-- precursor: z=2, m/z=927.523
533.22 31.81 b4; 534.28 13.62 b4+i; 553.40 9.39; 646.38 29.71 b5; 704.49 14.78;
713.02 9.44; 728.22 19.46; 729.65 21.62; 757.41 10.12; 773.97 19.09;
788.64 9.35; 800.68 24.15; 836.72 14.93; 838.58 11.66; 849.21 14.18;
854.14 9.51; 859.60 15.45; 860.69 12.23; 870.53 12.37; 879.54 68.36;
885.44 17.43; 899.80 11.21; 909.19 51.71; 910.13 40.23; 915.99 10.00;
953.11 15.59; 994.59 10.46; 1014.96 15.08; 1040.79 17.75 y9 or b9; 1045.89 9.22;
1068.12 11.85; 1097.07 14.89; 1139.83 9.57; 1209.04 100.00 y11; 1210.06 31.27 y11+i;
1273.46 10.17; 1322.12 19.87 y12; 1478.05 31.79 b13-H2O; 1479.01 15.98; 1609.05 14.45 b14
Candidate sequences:
1) (ac)-M(ox)EDVLPALLLQTILAR, fairly confident, 90%
Monoisotopic mass: 1853.0332 Da
Intensity explained: 35%
Cleavages seen: 3 of 15
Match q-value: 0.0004
Neutral mass: 1853.031 Da

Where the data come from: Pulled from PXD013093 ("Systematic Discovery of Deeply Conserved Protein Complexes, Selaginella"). The biological material was derived from Selaginella moellendorffii. Recorded for this sample: run type: fraction series; material: green tissue; extract: native protein extract, size exclusion chromatography; fraction: SEC fraction 06. Protease for the digest: trypsin. The spectra were recorded on Orbitrap Fusion Lumos. The fragment scans are low resolution (about ±0.5 m/z).